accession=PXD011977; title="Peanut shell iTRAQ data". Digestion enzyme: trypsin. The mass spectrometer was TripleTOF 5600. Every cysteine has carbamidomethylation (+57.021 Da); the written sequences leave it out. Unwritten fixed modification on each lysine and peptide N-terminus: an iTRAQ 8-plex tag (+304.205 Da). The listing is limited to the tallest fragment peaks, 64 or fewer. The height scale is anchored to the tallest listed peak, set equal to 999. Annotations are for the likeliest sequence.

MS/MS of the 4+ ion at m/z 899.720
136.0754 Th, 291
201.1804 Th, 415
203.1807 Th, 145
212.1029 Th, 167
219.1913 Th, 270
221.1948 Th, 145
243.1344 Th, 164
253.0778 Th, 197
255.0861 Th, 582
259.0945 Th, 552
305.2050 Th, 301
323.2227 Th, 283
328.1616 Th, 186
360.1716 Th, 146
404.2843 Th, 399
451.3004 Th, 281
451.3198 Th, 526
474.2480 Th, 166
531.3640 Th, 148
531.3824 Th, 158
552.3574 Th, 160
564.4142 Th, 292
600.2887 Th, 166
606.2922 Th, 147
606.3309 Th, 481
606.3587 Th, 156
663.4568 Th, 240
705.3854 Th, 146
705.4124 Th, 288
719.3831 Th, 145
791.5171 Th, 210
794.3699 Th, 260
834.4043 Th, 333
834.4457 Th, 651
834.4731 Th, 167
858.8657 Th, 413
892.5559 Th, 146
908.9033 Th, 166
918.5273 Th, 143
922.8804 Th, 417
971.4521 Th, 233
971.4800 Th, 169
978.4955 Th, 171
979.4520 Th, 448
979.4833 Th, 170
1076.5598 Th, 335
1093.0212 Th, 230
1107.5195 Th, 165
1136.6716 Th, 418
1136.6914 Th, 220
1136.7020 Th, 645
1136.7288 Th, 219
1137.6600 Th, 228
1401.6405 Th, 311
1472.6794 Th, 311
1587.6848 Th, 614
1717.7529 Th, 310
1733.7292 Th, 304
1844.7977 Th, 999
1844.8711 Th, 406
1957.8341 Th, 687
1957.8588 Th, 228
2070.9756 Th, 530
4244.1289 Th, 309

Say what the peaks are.
451.3198 y1; 791.5171 y4; 1136.7020 y7; 834.4043 b5; 971.4800 b6; 600.2887 b8 2+; 1401.6405 b10; 1472.6794 b11; 1587.6848 b12; 794.3699 b12 2+; 858.8657 b13 2+; 1844.7977 b14; 1957.8588 b15; 979.4520 b15 2+; 2070.9756 b16; 136.0754 imm. Y

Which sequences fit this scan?
EDDGLHLDSDADEQLLLYIPFTQVIK
Posterior probability: 0.99